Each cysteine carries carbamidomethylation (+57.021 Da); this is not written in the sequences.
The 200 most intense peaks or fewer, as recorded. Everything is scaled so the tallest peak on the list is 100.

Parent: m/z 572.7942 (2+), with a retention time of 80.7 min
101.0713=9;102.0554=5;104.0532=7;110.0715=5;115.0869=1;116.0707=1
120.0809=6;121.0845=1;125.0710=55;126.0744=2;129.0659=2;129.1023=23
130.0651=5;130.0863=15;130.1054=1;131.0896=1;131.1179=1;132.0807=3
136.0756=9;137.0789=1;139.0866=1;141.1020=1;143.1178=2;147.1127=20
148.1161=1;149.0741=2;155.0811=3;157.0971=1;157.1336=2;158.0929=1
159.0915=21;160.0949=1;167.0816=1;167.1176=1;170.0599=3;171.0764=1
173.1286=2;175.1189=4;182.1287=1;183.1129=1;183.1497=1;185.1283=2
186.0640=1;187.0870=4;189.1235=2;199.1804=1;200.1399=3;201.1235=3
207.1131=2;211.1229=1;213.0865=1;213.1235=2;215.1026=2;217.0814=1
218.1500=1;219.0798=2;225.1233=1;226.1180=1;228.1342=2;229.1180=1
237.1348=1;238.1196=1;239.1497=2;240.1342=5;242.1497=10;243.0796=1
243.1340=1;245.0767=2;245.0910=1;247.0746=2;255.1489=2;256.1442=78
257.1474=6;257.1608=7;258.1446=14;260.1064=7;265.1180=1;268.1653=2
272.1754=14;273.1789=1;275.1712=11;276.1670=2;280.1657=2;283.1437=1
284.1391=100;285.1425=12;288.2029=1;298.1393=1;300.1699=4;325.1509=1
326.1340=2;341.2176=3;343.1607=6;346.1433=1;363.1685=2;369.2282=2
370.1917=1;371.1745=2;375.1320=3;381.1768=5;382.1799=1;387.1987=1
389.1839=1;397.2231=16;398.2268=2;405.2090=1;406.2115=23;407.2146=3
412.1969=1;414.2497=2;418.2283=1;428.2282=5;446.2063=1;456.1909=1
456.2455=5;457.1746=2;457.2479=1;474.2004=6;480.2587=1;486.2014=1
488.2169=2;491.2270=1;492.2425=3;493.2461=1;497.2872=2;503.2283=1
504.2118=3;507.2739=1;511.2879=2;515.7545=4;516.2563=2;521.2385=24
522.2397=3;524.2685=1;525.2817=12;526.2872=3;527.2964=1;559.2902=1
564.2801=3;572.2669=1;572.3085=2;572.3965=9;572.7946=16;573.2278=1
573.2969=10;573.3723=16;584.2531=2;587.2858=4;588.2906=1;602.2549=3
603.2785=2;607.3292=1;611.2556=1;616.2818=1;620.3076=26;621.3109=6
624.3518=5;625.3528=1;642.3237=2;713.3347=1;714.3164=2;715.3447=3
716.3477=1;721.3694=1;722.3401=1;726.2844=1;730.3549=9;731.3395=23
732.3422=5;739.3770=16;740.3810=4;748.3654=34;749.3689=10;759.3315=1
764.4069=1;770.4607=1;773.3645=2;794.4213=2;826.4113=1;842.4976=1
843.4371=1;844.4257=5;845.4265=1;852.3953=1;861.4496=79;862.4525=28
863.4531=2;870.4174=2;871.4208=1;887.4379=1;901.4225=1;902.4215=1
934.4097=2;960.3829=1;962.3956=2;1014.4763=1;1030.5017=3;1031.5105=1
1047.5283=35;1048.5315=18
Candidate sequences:
1. PWIQVDMQK	99%
Modified residues: none; Chemical formula: C52H81N13O14S; Mass error: -0.7 ppm; Explained intensity: 77%; Bond coverage: 8 of 8; Organism: Homo sapiens; Neutral mass: 1143.574 Da; Residues whose order the peaks leave open: none
Marked peaks:
101.0713	imm(Q)
104.0532	imm(M)
129.1023	y1-H2O
130.0863	y1-NH3
130.1054	y1-H2O+i
131.0896	y1-NH3+i
147.1127	y1
148.1161	y1+i
159.0915	imm(W)
160.0949	imm(W)+i
200.1399	internal QV-CO
215.1026	internal VD
219.0798	internal DM-CO
228.1342	internal QV
242.1497	internal IQ
247.0746	internal DM
256.1442	a2
257.1474	a2+i
257.1608	y2-H2O
258.1446	y2-NH3
260.1064	internal MQ
272.1754	internal WI-CO
273.1789	internal WI-CO+i
275.1712	y2
284.1391	b2
285.1425	b2+i
300.1699	internal WI
341.2176	internal IQV
343.1607	internal QVD
346.1433	internal VDM
369.2282	a3
375.1320	internal DMQ
389.1839	y3-NH3
397.2231	b3
398.2268	b3+i
406.2115	y3
407.2146	y3+i
428.2282	internal WIQ
456.2455	internal IQVD
457.2479	internal IQVD+i
474.2004	internal QVDM
497.2872	a4
503.2283	y4-H2O
504.2118	y4-NH3
507.2739	b4-H2O
515.7545	y8-NH3^2
516.2563	y8-NH3^2+i
521.2385	y4
522.2397	y4+i
524.2685	y8^2
525.2817	b4
526.2872	b4+i
527.2964	internal WIQV
564.2801	p-NH3^2
572.7946	p^2
573.2969	p^2+i
603.2785	y5-NH3
607.3292	b5-NH3
620.3076	y5
621.3109	y5+i
624.3518	b5
625.3528	b5+i
721.3694	b6-H2O
730.3549	y6-H2O
731.3395	y6-NH3
732.3422	y6-NH3+i
739.3770	b6
740.3810	b6+i
748.3654	y6
749.3689	y6+i
843.4371	y7-H2O
844.4257	y7-NH3
845.4265	y7-NH3+i
861.4496	y7
862.4525	y7+i
863.4531	y7+2i
870.4174	b7
871.4208	b7+i
1030.5017	y8-NH3
1031.5105	y8-NH3+i
1047.5283	y8
1048.5315	y8+i

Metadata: This one is from Homo sapiens. Protease for the digest: trypsin. Dissociation method: HCD.